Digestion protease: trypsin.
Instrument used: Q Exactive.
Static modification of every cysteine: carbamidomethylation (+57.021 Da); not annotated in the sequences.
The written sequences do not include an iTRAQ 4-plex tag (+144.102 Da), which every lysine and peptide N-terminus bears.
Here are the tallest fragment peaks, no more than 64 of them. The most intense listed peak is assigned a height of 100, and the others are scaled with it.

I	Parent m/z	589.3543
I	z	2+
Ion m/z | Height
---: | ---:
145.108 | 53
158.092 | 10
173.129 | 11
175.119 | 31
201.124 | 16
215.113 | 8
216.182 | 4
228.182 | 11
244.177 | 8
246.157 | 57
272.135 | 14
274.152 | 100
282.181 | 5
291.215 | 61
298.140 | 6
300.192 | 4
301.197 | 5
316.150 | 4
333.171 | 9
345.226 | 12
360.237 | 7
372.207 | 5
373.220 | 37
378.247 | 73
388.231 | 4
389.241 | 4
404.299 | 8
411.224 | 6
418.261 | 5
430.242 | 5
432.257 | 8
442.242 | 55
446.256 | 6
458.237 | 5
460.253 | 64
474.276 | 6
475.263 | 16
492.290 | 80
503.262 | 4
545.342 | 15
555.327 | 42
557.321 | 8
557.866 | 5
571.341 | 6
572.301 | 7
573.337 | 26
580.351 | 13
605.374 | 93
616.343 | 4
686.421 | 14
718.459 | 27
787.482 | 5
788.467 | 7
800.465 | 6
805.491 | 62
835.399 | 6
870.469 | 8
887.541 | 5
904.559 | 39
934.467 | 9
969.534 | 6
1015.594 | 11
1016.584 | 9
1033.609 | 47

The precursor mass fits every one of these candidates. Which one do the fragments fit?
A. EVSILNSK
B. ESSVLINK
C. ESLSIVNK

Candidate A, EVSILNSK. b and y ions with a match: 13 for A, 3 for B and 4 for C.

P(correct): 99%
Peak annotations: y1 at 291.22, y2 at 378.25, y3 at 492.29, y4 at 605.37, y5 at 718.46, y6 at 805.49, y7 at 904.56, b1 at 274.15, b2 at 373.22, b3 at 460.25, b4 at 573.34, b5 at 686.42, b6 at 800.47, y2-H2O at 360.24, y3-H2O at 474.28, y3-NH3 at 475.26, y6-H2O at 787.48, y6-NH3 at 788.47, y7-NH3 at 887.54, b3-H2O at 442.24, b4-H2O at 555.33, b7-NH3 at 870.47, a1 at 246.16, a2 at 345.23, a3 at 432.26, a4 at 545.34, parent-H2O^2 at 580.35, internal SI-CO at 173.13, internal SI at 201.12, internal VSI-H2O at 282.18, internal VSI at 300.19, cleaved tag at 145.11